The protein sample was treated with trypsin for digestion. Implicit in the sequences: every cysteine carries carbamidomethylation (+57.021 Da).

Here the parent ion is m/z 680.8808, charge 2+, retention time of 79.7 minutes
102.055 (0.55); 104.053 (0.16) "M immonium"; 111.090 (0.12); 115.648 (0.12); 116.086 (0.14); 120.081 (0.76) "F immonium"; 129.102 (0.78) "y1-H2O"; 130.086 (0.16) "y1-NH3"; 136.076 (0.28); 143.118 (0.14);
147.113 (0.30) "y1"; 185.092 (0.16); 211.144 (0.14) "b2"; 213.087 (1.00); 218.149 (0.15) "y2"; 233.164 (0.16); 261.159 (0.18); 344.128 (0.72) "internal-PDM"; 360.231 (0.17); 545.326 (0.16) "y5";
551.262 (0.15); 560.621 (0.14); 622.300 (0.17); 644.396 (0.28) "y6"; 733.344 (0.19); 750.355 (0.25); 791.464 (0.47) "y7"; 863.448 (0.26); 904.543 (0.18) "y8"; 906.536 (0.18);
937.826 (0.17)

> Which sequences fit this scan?
IPDMIFVIDVAK (near certain, 99%)

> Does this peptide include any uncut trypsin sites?
Count: 0.